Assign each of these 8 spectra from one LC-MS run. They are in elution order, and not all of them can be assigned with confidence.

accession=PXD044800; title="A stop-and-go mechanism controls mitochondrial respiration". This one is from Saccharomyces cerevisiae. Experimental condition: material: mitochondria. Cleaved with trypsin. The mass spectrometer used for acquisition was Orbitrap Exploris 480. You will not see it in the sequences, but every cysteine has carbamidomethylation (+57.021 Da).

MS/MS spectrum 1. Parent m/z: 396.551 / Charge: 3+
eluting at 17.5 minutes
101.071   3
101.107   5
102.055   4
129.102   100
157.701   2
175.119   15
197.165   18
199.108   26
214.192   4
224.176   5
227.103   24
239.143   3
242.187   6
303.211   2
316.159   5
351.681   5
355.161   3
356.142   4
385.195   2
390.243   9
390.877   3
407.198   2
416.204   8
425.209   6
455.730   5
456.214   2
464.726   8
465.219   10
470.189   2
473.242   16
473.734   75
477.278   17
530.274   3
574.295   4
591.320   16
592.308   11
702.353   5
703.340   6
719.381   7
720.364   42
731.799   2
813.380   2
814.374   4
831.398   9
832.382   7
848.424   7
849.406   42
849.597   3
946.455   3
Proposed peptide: KIPEQ[Deamidated]NSSKR - highly likely, 85% / KIPEQN[Deamidated]SSKR - less likely, 10%
Localization is not certain.
Monoisotopic mass: 1186.6306 Da
Measured neutral mass: 1186.631 Da
Assignments under the best match:
101.107: a1
102.055: immonium E
175.119: y1
199.108: internal PE-CO
214.192: a2
224.176: b2-H2O
227.103: internal PE
239.143: y4²⁺
242.187: b2
303.211: y2
316.159: y8³⁺
351.681: y6-H2O²⁺
356.142: internal PEQ[Deamidated]
390.243: y3
390.877: precursor-NH3³⁺
416.204: y7-H2O²⁺
425.209: y7²⁺
464.726: y8-H2O²⁺
465.219: y8-NH3²⁺
470.189: internal PEQ[Deamidated]N
473.734: y8²⁺
477.278: y4
530.274: y9²⁺
574.295: y5-NH3
591.320: y5
702.353: y6-H2O
703.340: y6-NH3
720.364: y6
831.398: y7-H2O
832.382: y7-NH3
849.406: y7
946.455: y8

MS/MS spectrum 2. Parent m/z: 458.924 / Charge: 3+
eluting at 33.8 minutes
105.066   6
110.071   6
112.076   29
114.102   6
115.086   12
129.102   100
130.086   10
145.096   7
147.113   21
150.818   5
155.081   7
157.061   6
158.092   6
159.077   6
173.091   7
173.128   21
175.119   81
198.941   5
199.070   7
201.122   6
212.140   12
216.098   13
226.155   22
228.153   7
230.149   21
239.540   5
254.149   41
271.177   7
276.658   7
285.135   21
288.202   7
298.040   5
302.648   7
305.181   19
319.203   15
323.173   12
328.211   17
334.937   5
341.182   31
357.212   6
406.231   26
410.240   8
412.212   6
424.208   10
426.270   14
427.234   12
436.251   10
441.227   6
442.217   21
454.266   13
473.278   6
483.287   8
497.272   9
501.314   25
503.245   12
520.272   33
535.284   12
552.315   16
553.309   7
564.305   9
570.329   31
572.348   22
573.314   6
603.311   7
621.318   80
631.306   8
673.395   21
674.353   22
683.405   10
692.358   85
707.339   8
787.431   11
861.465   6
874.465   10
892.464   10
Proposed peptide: TKPK[Formyl]SIATNTGTK - highly likely, 85% / something else - less likely, 15%
Monoisotopic mass: 1373.7514 Da
Measured neutral mass: 1373.750 Da
Assignments:
129.102: y1-H2O
130.086: y1-NH3
147.113: y1
212.140: b2-H2O
230.149: b2
276.658: b5-H2O²⁺
302.648: y6-NH3²⁺
305.181: y3
323.173: internal PK[Formyl]S-H2O
341.182: internal PK[Formyl]S
357.212: internal K[Formyl]SI
406.231: y4
454.266: internal PK[Formyl]SI
483.287: b4
503.245: y5-NH3
520.272: y5
552.315: b5-H2O
564.305: b11²⁺
570.329: b5
573.314: y11²⁺
603.311: y6-H2O
621.318: y6
674.353: y7-H2O
683.405: b6
692.358: y7
787.431: y8-H2O
874.465: y9-H2O
892.464: y9

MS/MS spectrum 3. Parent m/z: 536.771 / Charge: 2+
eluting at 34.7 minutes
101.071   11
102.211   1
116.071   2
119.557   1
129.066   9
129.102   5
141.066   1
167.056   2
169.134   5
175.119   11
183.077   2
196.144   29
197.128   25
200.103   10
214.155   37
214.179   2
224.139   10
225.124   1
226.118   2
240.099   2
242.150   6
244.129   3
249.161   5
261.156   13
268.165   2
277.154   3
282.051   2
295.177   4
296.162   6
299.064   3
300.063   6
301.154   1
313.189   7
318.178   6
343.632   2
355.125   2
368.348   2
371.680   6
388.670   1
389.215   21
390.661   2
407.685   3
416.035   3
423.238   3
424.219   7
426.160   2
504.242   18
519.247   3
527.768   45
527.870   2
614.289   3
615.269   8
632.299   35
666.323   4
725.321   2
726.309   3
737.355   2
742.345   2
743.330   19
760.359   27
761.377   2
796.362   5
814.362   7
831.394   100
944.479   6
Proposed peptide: QIAQQDAE[Methyl]R - highly likely, 90%
Monoisotopic mass: 1071.5309 Da
Measured neutral mass: 1071.527 Da
Assignments:
101.071: a1
175.119: y1
200.103: internal AQ
214.155: a2
224.139: b2-H2O
225.124: b2-NH3
242.150: b2
295.177: b3-H2O
296.162: b3-NH3
301.154: y2-NH3
313.189: b3
318.178: y2
371.680: y6-H2O²⁺
389.215: y3
407.685: y7-NH3²⁺
423.238: b4-H2O
424.219: b4-NH3
504.242: y4
527.768: precursor-H2O²⁺
614.289: y5-H2O
615.269: y5-NH3
632.299: y5
666.323: b6-H2O
737.355: b7-H2O
742.345: y6-H2O
743.330: y6-NH3
760.359: y6
814.362: y7-NH3
831.394: y7
944.479: y8

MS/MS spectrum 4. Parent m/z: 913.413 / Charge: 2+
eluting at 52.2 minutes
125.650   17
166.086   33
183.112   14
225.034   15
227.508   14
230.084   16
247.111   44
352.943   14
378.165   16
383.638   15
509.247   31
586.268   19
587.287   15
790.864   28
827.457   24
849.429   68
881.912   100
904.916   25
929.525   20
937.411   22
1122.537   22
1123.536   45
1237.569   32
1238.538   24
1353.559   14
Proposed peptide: VM[Oxidation]LNDN[Deamidated]GKNQADNYGR - more likely than not, 80% / something else - less likely, 20%
Measured neutral mass: 1824.811 Da
Assignments:
183.112: b2-CH4SO
247.111: b2
509.247: y4
937.411: y8
1122.537: y10
1237.569: y11

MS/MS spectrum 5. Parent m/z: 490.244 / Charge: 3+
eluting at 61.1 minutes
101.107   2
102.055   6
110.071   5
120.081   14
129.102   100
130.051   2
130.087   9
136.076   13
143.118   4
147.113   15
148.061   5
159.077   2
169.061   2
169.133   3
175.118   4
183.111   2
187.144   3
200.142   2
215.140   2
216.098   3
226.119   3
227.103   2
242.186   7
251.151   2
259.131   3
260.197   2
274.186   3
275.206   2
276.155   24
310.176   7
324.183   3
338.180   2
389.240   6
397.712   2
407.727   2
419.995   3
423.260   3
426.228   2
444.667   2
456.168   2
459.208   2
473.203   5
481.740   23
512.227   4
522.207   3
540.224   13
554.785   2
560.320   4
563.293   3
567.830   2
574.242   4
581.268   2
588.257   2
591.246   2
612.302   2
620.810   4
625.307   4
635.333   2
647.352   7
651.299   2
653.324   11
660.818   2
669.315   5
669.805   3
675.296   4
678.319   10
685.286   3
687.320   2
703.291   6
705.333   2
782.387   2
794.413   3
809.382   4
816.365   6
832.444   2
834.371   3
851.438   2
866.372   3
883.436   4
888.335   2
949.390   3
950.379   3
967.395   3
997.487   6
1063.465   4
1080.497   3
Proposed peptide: IN[Deamidated]DKNTEYTLKE - almost certain, 99%
Monoisotopic mass: 1467.7093 Da
Measured neutral mass: 1467.710 Da
Assignments:
101.107: immonium K
102.055: immonium E
130.051: y1-H2O
136.076: immonium Y
148.061: y1
259.131: y2-NH3
276.155: y2
389.240: y3
554.785: y9-NH3²⁺
563.293: y9²⁺
612.302: y10-NH3²⁺
620.810: y10²⁺
635.333: y5-H2O
669.315: b6-H2O
669.805: y11-NH3²⁺
678.319: y11²⁺
687.320: b6
782.387: y6
816.365: b7
883.436: y7
997.487: y8
1063.465: b9-NH3
1080.497: b9

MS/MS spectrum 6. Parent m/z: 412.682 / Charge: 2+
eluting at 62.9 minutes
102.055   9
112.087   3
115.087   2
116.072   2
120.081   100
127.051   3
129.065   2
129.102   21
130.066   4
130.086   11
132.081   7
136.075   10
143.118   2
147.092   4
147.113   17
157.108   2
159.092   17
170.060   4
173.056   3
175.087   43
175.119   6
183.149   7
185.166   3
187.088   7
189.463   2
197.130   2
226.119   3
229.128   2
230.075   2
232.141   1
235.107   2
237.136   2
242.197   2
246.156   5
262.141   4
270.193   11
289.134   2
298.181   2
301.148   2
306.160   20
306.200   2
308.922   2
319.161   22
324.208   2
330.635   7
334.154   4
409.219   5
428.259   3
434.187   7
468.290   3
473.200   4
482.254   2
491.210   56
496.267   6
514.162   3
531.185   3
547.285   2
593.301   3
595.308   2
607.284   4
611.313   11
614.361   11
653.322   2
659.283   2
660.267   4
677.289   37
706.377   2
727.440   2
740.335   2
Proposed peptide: FWGDGDK - almost certain, 99%
Monoisotopic mass: 823.3501 Da
Measured neutral mass: 823.349 Da
Specificity: one end was not made by the enzyme
Assignments:
120.081: immonium F
129.102: y1-H2O
130.086: y1-NH3
147.113: y1
159.092: immonium W
173.056: internal GD
230.075: internal GDG
262.141: y2
301.148: y3-H2O
306.160: a2
319.161: y3
330.635: y6-NH3²⁺
334.154: b2
434.187: y4
473.200: y5-H2O
491.210: y5
659.283: y6-H2O
660.267: y6-NH3
677.289: y6

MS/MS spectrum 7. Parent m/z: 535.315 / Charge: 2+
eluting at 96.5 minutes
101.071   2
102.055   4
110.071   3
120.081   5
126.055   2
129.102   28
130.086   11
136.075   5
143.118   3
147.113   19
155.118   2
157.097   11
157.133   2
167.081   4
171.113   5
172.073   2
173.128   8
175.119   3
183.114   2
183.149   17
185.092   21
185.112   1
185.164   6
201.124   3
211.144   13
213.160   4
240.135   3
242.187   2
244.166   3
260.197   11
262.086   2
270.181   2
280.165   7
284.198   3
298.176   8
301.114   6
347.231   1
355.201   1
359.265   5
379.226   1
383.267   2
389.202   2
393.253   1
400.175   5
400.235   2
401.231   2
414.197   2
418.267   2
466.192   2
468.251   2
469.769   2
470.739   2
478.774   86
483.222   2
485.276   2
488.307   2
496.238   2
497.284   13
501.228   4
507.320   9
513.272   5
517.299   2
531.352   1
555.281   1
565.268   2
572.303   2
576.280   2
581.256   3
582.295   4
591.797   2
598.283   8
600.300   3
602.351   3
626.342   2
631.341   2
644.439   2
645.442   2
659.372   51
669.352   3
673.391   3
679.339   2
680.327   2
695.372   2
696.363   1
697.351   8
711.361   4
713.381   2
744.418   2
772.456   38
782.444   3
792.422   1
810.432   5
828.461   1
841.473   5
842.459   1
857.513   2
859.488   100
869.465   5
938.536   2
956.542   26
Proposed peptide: LPSIGNEVLK - almost certain, 99%
Monoisotopic mass: 1068.6179 Da
Measured neutral mass: 1068.615 Da
Specificity: one end was not made by the enzyme
Assignments:
102.055: immonium E
129.102: y1-H2O
130.086: y1-NH3
143.118: internal IG-CO
147.113: y1
157.097: internal PS-CO
167.081: internal PS-H2O
171.113: internal IG
172.073: internal GN
173.128: internal SI-CO
183.114: internal SI-H2O
183.149: a2
185.092: internal PS
185.164: internal VL-CO
201.124: internal SI
211.144: b2
213.160: internal VL
242.187: y2-H2O
260.197: y2
270.181: a3
280.165: b3-H2O
298.176: b3
301.114: internal GNE
355.201: internal PSIG
359.265: y3
393.253: b4-H2O
414.197: internal IGNE
469.769: y9-H2O²⁺
478.774: y9²⁺
488.307: y4
598.283: internal PSIGNE
602.351: y5
659.372: y6
711.361: b7
772.456: y7
782.444: a8
792.422: b8-H2O
810.432: b8
841.473: y8-H2O
842.459: y8-NH3
859.488: y8
938.536: y9-H2O
956.542: y9

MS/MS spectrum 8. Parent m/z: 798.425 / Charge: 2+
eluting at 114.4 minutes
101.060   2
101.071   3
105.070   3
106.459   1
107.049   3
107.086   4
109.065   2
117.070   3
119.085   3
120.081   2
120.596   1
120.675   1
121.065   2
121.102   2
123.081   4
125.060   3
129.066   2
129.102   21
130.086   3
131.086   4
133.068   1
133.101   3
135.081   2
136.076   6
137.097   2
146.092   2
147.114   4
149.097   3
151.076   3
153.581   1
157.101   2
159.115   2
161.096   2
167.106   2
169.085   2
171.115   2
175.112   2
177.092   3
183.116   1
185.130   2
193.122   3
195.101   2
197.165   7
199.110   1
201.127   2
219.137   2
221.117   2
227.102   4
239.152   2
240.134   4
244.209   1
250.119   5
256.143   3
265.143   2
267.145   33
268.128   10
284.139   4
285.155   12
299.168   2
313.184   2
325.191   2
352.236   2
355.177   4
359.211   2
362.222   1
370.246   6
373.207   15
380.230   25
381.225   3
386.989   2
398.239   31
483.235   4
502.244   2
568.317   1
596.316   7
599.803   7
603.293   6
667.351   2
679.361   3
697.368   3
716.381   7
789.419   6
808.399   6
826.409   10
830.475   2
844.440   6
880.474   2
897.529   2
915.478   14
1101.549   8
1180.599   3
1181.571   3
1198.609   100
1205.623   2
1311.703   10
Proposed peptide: QK[Formyl]LPWAQLTEPEK - more likely than not, 65% / [Formyl]-QKLPWAQLTEPEK - less likely, 20%
Localization is not certain.
Measured neutral mass: 1594.835 Da
Assignments under the best match:
101.071: a1
129.102: y1-H2O
130.086: y1-NH3
147.114: y1
227.102: internal EP
256.143: internal PW-CO
267.145: b2-H2O
268.128: b2-NH3
284.139: internal PW
285.155: b2
355.177: internal PWA
370.246: a3
373.207: y3
380.230: b3-H2O
398.239: b3
483.235: internal PWAQ
502.244: y4
596.316: internal PWAQL
599.803: y10²⁺
603.293: y5
697.368: internal PWAQLT
716.381: y6
789.419: precursor-H2O²⁺
844.440: y7
880.474: b7
915.478: y8
1101.549: y9
1180.599: y10-H2O
1181.571: y10-NH3
1198.609: y10
1205.623: b10-H2O
1311.703: y11